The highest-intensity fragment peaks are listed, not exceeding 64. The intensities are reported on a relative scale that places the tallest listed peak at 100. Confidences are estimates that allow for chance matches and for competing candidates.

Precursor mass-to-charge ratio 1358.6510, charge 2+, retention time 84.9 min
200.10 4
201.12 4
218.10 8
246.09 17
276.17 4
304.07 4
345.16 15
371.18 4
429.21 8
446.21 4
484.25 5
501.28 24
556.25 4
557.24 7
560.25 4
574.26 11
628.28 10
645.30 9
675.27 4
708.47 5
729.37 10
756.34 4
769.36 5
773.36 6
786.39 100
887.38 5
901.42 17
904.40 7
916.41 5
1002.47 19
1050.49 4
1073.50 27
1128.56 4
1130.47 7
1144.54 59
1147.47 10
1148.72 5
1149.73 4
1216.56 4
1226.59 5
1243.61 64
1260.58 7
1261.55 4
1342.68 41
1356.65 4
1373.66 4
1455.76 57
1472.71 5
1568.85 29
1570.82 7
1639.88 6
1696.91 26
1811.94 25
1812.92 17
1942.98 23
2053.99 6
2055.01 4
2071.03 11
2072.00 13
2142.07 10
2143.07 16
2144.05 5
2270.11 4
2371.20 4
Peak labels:
- 276.17: y2 +TR
- 501.28: y4 +PQ
- 729.37: y6 +PM
- 786.39: y7 +G
- 901.42: y8 +D
- 1002.47: y9 +T
- 1073.50: y10 +A
- 1144.54: y11 +A
- 1243.61: y12 +V
- 1342.68: y13 +V
- 1455.76: y14 +L
- 1568.85: y15 +I
- 1639.88: y16 +A
- 1696.91: y17 +G
- 1811.94: y18 +D
- 1942.98: y19 +M
- 2071.03: y20 +Q
- 2142.07: y21 +A
- 2270.11: y23 +GA
- 2371.20: y24 +T
- 246.09: b2 +NM
- 345.16: b3 +V
- 446.21: b4 +T
- 574.26: b6 +GA
- 645.30: b7 +A
- 773.36: b8 +Q
- 904.40: b9 +M
- 1260.58: b13
- 1373.66: b14 +L
- 1472.71: b15 +V
- 484.25: y4-NH3
- 769.36: y7-NH3
- 1226.59: y12-NH3
- 2053.99: y20-NH3
- 556.25: b6-H2O
- 557.24: b6-NH3
- 628.28: b7-NH3
- 756.34: b8-NH3
- 887.38: b9-NH3
- 1130.47: b12-NH3
- 218.10: a2
- 200.10: int AQ
- 201.12: int VT
- 2143.07: y21 isotope
Candidate sequences:
1. NMVTGAAQMDGAILVVAATDGPMPQTR selected as M+1 (0.90)
Modified residues: none; Monoisotopic mass: 2714.3190 Da; Intensity explained: 86%; Cleavages seen: 21 of 26; Neutral mass: 2715.287 Da (M+1 peak); Order not fixed by the main ion series: N1-M2, G5-A6, P22-M23, P24-Q25, T26-R27

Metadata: This sample is of Maribacter sp. MAR_2009_72 origin. Sample details: strain: MAR_2009_72 (DSM 29384); material: cells; medium: HaHa_100V with 0.3 g/L casamino acids; treatment: galactose; dose: 2 g/L; time: harvest at OD600 0.25. The protease used was trypsin. Fragmentation was carried out by HCD, with Q Exactive HF as the instrument.